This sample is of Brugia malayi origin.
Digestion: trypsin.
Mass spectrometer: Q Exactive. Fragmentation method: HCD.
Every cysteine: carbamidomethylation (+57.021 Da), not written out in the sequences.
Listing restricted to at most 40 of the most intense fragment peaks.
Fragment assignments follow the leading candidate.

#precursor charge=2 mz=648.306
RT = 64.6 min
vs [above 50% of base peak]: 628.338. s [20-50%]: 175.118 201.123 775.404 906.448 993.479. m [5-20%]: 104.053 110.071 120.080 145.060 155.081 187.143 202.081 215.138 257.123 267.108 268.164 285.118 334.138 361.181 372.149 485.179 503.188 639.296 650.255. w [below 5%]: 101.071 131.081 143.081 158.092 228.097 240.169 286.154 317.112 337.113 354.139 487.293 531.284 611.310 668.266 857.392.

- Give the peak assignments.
  y1 +R at 175.118; y3 +AD at 361.181; y5 +GI at 531.284; y6 +P at 628.338; y7 +F at 775.404; y8 +M at 906.448; y9 +S at 993.479; b2 +SG at 145.060; b3 +G at 202.081; b7 at 668.266; y1-NH3 at 158.092; y6-NH3 at 611.310; b4-H2O at 285.118; b5-H2O at 372.149; b6-H2O at 503.188; b7-H2O at 650.255; parent-H2O++ at 639.296; internal-PG at 155.081; internal-PGI at 268.164; imm M at 104.053; imm F at 120.080

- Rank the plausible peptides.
  SGGTSMFPGIADR (prob. 99%)

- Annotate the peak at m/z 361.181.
  m/z 361.181 is identified as y3, representing the last 3 residues (ADR), charge 1+.

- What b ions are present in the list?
  b2, b3 and b7.

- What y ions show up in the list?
  y1, y3, y5, y6, y7, y8 and y9.

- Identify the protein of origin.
  Actin, putative (bma-act-5, A0A0K0JJB8), residues 301 to 313.